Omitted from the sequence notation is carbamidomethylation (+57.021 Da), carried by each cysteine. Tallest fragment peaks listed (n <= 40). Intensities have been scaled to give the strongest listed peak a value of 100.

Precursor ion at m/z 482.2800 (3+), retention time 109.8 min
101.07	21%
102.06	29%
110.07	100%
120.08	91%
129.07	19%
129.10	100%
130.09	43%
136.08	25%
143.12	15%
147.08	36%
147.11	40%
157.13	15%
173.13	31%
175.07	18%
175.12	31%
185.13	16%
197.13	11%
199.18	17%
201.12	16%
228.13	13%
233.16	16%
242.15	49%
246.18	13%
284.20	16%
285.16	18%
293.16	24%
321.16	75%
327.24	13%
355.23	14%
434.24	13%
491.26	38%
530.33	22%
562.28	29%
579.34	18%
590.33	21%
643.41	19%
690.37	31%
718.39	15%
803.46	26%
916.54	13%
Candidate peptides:
1. SSIAGLLLKATNEK	0.90
PTMs: none; Precursor error: -8.0 ppm; Backbone bonds with an ion: 7 of 13; Organism: Homo sapiens; Precursor neutral mass: 1443.818 Da; Residues the ladder does not order: A4-L6, A10-E13
Annotation: 129.10 is y1-H2O, 242.15 is internal IAG, 130.09 is y1-NH3, 147.11 is y1, 147.08 is a2, 690.37 is y6, 562.28 is y5, 102.06 is immonium E, 803.46 is y7, 579.34 is y11++, 175.07 is b2, 284.20 is internal GLL, 355.23 is internal IAGL, 916.54 is y8

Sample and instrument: Organism: Homo sapiens. Conditions of this sample: material: primary fibroblasts; treatment: untreated control; extract: nuclear protein fraction; method: LC-MS/MS Q Exactive, data-dependent, label-free. Peptides were produced with trypsin as the protease. The spectra were recorded with HCD fragmentation.